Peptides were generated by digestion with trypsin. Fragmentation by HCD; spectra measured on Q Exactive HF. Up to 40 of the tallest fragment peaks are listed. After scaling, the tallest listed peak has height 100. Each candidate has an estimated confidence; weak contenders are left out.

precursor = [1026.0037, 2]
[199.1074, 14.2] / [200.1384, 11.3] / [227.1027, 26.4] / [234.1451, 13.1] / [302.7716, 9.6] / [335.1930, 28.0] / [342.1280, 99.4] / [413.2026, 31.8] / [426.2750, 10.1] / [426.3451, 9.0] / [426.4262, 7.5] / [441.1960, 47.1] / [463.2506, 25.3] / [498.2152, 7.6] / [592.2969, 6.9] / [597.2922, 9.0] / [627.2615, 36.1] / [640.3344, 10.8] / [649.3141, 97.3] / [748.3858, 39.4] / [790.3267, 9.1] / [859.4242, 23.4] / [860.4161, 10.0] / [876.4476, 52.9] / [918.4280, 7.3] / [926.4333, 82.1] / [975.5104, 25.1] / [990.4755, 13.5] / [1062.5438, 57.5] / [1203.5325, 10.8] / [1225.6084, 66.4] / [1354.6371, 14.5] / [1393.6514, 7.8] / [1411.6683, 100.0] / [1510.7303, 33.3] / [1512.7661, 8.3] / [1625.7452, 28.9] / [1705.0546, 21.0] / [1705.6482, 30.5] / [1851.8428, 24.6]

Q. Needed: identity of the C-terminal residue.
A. K, that is, lysine.

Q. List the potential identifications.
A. AKPEDVGEYSVQVGEQTSK
Estimated confidence: 0.99

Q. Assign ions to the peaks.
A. 199.1074 PE-CO internal; 200.1384 b2; 227.1027 PE internal; 234.1451 y2; 335.1930 y3; 342.1280 PED internal; 441.1960 PEDV internal; 463.2506 y4; 498.2152 PEDVG internal; 592.2969 y5; 627.2615 PEDVGE internal; 640.3344 b6; 649.3141 y6; 748.3858 y7; 859.4242 y8-NH3; 876.4476 y8; 926.4333 y17++; 975.5104 y9; 990.4755 y18++; 1062.5438 y10; 1225.6084 y11; 1354.6371 y12; 1393.6514 y13-H2O; 1411.6683 y13; 1510.7303 y14; 1625.7452 y15; 1851.8428 y17